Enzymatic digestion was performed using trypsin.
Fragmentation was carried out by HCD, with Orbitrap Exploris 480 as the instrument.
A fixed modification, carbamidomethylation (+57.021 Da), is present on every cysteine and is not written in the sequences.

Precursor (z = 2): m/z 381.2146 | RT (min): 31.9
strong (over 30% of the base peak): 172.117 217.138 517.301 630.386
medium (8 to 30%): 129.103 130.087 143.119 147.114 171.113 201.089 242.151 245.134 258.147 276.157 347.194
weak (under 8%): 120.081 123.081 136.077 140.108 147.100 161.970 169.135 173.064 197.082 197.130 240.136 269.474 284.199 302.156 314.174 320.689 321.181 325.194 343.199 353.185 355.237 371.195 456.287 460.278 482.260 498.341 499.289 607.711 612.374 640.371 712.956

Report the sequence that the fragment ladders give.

In neutral form, the 2+ precursor at m/z 381.2146 has a mass of 760.415 Da.

y-ion series, C-terminus onward, starting at 19.018 (water plus a proton):
y1 147.114: +128.096 = K
y2 276.157: +129.043 = E
y3 347.194: +71.037 = A
y4 460.278: +113.084 = L/I
y5 517.301: +57.023 = G
y6 630.386: +113.085 = L/I
Difference between MH+ and the last y ion: 131.04 = M

b ladder, starting at 1.007 for a proton, read from the N-terminus:
b2 245.134: +244.127 = possibly F + P, or L/I + M
b3 302.156: +57.022 = G

Peptide: MLGLAEK | calculated mass: 760.415 Da. The mass differences alone cannot distinguish L from I.

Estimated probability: 99%
Annotated peaks:
129.103 y(1)-H2O
130.087 y(1)-NH3
143.119 internal-LG-CO
147.114 y(1)
171.113 internal-LG
201.089 internal-AE
217.138 a(2)
242.151 internal-GLA
245.134 b(2)
258.147 y(2)-H2O
276.157 y(2)
284.199 internal-LGL
302.156 b(3)
314.174 internal-LAE
347.194 y(3)
355.237 internal-LGLA
371.195 internal-GLAE
460.278 y(4)
499.289 y(5)-H2O
517.301 y(5)
612.374 y(6)-H2O
630.386 y(6)